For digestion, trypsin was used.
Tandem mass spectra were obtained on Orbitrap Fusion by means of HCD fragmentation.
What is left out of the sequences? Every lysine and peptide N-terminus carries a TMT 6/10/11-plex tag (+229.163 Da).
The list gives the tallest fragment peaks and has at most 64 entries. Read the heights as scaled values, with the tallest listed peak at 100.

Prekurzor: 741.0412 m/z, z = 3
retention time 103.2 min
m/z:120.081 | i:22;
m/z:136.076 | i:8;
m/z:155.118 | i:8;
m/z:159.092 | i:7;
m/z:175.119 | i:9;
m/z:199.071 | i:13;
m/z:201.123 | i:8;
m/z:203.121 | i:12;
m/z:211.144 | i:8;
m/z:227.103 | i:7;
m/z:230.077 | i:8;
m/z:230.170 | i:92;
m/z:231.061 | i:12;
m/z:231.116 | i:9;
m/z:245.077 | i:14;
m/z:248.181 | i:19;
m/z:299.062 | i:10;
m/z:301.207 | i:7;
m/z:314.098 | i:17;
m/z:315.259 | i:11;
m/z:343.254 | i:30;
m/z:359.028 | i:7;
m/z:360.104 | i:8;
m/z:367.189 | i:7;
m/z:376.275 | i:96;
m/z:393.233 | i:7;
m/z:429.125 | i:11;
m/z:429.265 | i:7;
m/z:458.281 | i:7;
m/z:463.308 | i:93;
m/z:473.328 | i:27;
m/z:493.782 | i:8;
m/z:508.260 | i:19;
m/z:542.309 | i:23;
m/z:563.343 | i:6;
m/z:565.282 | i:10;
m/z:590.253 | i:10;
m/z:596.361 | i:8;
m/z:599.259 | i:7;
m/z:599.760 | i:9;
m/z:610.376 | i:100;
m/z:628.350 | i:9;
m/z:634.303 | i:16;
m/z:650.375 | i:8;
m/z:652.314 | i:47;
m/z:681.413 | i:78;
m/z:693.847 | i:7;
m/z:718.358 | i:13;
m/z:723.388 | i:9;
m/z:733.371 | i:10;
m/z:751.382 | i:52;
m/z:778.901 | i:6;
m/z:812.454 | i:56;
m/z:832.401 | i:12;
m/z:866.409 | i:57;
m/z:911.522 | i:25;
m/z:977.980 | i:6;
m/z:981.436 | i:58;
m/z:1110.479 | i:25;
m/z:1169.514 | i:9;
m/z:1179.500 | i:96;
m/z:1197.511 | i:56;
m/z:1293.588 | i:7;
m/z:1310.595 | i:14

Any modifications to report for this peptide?
Negative.

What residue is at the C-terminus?
Lysine, i.e. K.

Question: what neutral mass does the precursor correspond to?
2220.102 Da [(m/z − 1.00728) × 3].

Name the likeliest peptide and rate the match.
1) YDGSVDDESIVMAFSK (0.99)

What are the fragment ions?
{"imm(F)": 120.08, "imm(Y)": 136.08, "int. SI": 201.12, "int. VM-CO": 203.12, "tag ion": 230.17, "int. DD": 231.06, "int. VM": 231.12, "int. DE": 245.08, "int. DDE": 360.10, "y_1": 376.28, "b_1": 393.23, "y_2": 463.31, "b_2": 508.26, "b_3": 565.28, "y_3": 610.38, "b_4-H2O": 634.30, "b_4": 652.31, "y_4": 681.41, "a_5": 723.39, "b_5-H2O": 733.37, "b_5": 751.38, "y_5": 812.45, "b_6": 866.41, "y_6": 911.52, "b_7": 981.44, "b_8": 1110.48, "a_9": 1169.51, "b_9-H2O": 1179.50, "b_9": 1197.51, "b_10": 1310.60}

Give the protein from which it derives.
DNA topoisomerase 2 (Top2, P15348), residues 620 to 635.

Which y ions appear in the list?
y1, y2, y3, y4, y5 and y6.